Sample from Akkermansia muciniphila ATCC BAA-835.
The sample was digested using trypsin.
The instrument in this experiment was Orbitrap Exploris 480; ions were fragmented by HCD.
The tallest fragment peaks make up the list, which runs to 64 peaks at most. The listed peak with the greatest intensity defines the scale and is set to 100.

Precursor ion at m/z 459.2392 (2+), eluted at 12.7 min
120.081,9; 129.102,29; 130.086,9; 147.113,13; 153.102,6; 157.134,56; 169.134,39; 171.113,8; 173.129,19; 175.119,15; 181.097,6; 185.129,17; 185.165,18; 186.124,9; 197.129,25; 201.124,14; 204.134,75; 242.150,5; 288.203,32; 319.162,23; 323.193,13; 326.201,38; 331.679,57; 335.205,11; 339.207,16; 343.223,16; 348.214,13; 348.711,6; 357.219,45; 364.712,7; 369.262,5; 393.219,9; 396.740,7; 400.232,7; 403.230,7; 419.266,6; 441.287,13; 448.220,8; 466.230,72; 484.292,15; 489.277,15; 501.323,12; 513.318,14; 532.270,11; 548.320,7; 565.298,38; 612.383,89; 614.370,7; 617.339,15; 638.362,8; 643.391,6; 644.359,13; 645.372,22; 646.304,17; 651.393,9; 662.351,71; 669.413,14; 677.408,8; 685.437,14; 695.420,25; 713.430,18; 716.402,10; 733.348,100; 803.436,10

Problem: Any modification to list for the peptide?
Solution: None to report.

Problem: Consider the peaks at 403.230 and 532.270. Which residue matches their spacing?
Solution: Taking the difference yields 129.040, in agreement with glutamate (E), residue mass 129.043.

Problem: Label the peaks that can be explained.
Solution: y(6) at 733.348, a(2) at 157.134, y(2) at 288.203, b(2) at 185.129, y(1) at 175.119, y(4) at 532.270, y(3) at 403.230

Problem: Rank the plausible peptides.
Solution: ALSNEDLR [firm, 99%]
Another precursor seems to contribute: VIRDKTPVFDGK (3+), giving y(1) at 147.113, y(2) at 204.134, y(3) at 319.162, b(3) at 369.262, y(4) at 466.230, y(5) at 565.298, b(5) at 612.383, y(6) at 662.351, b(6) at 713.430